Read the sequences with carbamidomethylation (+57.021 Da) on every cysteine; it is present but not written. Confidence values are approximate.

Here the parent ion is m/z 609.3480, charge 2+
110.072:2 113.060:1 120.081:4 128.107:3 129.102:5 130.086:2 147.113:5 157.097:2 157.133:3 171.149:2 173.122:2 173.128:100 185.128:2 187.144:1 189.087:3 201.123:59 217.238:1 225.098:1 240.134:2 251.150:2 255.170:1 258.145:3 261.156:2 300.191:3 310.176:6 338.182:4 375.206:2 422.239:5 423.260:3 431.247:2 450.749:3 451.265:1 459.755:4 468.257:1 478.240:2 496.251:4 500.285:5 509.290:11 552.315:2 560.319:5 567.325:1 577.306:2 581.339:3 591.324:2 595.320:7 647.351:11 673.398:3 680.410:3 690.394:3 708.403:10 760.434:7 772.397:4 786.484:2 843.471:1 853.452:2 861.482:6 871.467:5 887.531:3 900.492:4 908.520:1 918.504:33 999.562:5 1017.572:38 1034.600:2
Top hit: TVVGTLSHIYK
Confidence: firm
Other candidates: n/a
Chemical formula: C56H92N14O16; Calculated monoisotopic mass: 1216.6816 Da; Precursor mass error: -0.1 ppm; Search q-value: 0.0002; Source protein: Mitochondrial carrier (A0A0F7SJV1); Position in protein: 255-265; Precursor neutral mass: 1216.681 Da
Peak annotations:
110.072	immonium H
129.102	y1-H2O
130.086	y1-NH3
147.113	y1
157.097	int(VG)
173.128	a2
201.123	b2
225.098	int(SH)
240.134	int(VGT-H2O)
251.150	int(HI)
258.145	int(VGT)
300.191	b3
310.176	y2
338.182	int(LSH)
422.239	y7-H2O++
423.260	y3
431.247	y7++
450.749	y8-H2O++
451.265	int(LSHI)
459.755	y8++
500.285	y9-H2O++
509.290	y9++
560.319	y4
647.351	y5
760.434	y6
843.471	y7-H2O
861.482	y7
900.492	y8-H2O
908.520	b9
918.504	y8
999.562	y9-H2O
1017.572	y9

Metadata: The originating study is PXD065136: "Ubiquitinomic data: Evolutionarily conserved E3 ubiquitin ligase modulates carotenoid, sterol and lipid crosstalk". The sample was taken from Phaffia rhodozyma. Conditions of this sample: strain: CBS 6938; material: cells; time: 12 h culture; extract: K-ε-GG ubiquitin remnant peptide enrichment. Proteins were cut into peptides with trypsin. Instrument: Q Exactive HF-X (fragmentation by HCD).